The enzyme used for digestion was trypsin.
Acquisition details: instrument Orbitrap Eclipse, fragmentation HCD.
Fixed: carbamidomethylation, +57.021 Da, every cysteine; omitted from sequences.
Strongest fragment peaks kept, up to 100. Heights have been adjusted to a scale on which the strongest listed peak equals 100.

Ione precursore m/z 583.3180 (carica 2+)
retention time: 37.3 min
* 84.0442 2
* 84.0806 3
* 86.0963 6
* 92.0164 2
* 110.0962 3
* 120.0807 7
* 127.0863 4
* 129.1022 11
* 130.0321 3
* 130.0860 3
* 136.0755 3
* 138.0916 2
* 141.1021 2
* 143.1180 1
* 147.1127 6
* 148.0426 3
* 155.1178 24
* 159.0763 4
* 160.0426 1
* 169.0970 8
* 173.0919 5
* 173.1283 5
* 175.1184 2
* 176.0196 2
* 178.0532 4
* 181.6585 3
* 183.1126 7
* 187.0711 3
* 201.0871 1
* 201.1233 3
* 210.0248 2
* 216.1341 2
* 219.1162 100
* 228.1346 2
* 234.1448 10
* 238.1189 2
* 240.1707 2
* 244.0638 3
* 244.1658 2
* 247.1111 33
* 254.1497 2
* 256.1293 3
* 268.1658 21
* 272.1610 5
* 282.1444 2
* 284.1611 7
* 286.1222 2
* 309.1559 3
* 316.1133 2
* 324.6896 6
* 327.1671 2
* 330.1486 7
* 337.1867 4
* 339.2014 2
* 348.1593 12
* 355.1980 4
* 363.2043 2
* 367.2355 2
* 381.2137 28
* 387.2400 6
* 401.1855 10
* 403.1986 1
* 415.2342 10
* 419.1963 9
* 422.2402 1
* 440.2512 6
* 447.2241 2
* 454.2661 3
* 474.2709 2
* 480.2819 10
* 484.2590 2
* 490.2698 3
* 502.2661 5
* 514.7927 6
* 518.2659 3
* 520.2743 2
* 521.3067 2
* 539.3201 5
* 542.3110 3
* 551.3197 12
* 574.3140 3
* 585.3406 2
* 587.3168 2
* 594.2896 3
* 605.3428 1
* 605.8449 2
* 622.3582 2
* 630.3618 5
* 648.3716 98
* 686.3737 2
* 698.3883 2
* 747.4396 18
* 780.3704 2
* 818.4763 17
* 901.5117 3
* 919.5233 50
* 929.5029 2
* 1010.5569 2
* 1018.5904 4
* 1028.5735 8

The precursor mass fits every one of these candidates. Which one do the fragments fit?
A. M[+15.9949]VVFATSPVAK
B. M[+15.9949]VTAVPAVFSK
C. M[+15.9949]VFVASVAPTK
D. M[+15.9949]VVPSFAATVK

It is B, M[+15.9949]VTAVPAVFSK.

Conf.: high
Peak labels: 84.0806 = imm. K-NH3, 120.0807 = imm. F, 129.1022 = y(1)-H2O, 130.0860 = y(1)-NH3, 141.1021 = PA-CO internal, 147.1127 = y(1), 169.0970 = PA internal, 173.0919 = TA internal, 173.1283 = VT-CO internal, 183.1126 = b(2)-CH4SO, 201.1233 = VT internal, 216.1341 = y(2)-H2O, 219.1162 = a(2), 234.1448 = y(2), 247.1111 = b(2), 254.1497 = VTA-H2O internal, 268.1658 = AVP internal, 272.1610 = VTA internal, 284.1611 = b(3)-CH4SO, 324.6896 = y(6)²⁺, 330.1486 = b(3)-H2O, 339.2014 = AVPA internal, 348.1593 = b(3), 355.1980 = b(4)-CH4SO, 363.2043 = y(3)-H2O, 367.2355 = VPAV internal, 381.2137 = y(3), 401.1855 = b(4)-H2O, 415.2342 = PAVF internal, 419.1963 = b(4), 454.2661 = b(5)-CH4SO, 480.2819 = y(4), 490.2698 = a(5), 502.2661 = PAVFS internal, 518.2659 = b(5), 551.3197 = y(5), 574.3140 = parent-H2O²⁺, 622.3582 = b(7)-CH4SO, 630.3618 = y(6)-H2O, 648.3716 = y(6), 747.4396 = y(7), 818.4763 = y(8), 901.5117 = y(9)-H2O, 919.5233 = y(9), 1018.5904 = y(10)